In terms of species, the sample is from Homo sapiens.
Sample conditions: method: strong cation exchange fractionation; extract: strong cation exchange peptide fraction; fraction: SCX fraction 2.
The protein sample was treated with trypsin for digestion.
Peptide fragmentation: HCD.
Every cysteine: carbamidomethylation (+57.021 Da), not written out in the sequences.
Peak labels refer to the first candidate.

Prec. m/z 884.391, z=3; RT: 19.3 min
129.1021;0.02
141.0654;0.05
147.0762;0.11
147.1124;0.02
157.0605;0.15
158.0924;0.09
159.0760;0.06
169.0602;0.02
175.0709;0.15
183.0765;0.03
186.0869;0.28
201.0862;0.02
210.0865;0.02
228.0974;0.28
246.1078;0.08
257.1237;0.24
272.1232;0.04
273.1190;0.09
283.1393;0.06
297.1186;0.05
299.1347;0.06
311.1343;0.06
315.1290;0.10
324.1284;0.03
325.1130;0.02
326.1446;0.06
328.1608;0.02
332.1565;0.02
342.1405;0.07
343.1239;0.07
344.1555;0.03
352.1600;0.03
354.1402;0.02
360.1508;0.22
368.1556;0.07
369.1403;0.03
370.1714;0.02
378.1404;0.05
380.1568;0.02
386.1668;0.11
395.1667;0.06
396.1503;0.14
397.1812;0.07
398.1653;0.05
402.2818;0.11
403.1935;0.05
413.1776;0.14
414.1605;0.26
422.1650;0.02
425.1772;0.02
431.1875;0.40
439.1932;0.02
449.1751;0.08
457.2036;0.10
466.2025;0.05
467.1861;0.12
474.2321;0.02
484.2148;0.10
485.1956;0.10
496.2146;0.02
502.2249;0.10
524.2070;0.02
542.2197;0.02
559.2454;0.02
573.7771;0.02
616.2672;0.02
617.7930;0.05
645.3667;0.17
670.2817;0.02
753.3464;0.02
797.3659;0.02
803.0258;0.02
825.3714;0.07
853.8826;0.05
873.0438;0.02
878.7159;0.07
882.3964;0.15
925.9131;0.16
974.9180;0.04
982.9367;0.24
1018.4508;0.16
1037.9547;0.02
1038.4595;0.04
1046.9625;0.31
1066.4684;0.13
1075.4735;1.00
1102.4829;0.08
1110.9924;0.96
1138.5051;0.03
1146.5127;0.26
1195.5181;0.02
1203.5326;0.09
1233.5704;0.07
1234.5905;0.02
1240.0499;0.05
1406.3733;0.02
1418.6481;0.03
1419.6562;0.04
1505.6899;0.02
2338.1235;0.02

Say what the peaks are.
ion	m/z
y1-H2O+	129.1021
internal SA-H2O	141.0654
a2+	147.0762
y1+	147.1124
b2-H2O+	157.0605
internal AN-CO	158.0924
internal SA	159.0760
b2+	175.0709
internal AN	186.0869
b3-H2O+	228.0974
b3+	246.1078
internal ANA	257.1237
internal SAN	273.1190
internal ANAA	328.1608
a4+	332.1565
b4-H2O+	342.1405
b4-NH3+	343.1239
internal SANA	344.1555
b4+	360.1508
y3+	402.2818
a5+	403.1935
b5-H2O+	413.1776
b5-NH3+	414.1605
b5+	431.1875
a6+	474.2321
b6-H2O+	484.2148
b6-NH3+	485.1956
b6+	502.2249
b7-NH3+	542.2197
b7+	559.2454
y12++	573.7771
b8+	616.2672
y5+	645.3667
b9-NH3+	670.2817
y17++	753.3464
y19++	825.3714
y20++	853.8826
parent-NH3+++	878.7159
y21++	882.3964
y22++	925.9131
y23++	982.9367
y24++	1018.4508
y25-H2O++	1037.9547
y25-NH3++	1038.4595
y25++	1046.9625
y26-H2O++	1066.4684
y26++	1075.4735
y27-NH3++	1102.4829
y27++	1110.9924
y28++	1146.5127
y29++	1203.5326
y13+	1233.5704
y16+	1418.6481
y16+ M+1	1419.6562
y17+	1505.6899

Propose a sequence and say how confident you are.
SSANAAGGANSGGGSSGGASGGGGGTDQDRVK (99%)